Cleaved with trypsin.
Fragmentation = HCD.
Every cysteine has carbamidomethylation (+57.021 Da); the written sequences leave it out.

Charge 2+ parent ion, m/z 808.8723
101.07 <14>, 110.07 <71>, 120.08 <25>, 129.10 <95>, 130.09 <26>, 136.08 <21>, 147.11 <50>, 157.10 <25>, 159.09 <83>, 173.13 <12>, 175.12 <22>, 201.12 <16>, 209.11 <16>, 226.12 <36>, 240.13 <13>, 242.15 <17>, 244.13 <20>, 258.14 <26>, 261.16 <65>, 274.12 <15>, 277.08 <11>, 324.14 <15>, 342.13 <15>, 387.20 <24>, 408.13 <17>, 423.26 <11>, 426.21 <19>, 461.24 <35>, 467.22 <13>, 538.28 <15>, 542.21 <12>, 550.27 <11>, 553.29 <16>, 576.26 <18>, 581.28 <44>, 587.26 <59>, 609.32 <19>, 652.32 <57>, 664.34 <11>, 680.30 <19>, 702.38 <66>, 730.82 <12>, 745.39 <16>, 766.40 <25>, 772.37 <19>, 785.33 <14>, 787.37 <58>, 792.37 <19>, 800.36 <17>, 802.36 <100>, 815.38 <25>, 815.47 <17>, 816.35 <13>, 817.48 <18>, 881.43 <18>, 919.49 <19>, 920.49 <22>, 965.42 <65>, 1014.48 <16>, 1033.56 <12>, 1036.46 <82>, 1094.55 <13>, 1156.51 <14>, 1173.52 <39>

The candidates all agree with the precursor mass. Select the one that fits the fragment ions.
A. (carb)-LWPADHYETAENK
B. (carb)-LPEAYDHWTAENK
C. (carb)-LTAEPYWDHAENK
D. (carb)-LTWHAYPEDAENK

D - (carb)-LTWHAYPEDAENK.

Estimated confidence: 99%
Marked peaks:
ion	m/z
y7	802.36
a1	129.10
immonium W	159.09
y9	1036.46
immonium H	110.07
y8	965.42
y2	261.16
y10²⁺	587.26
b5	652.32
y1	147.11
b4	581.28
y10	1173.52
y4	461.24
b2	258.14
y1-NH3	130.09
b6	815.38
b1	157.10
immonium Y	136.08
y2-NH3	244.13
y11²⁺	680.30
b3-H2O	426.21
y5	576.26
p-NH3²⁺	800.36
a4	553.29
int WH	324.14
int PED	342.13
b9	1156.51
y7-NH3	785.33
b2-H2O	240.13
int PEDAE	542.21
y12²⁺	730.82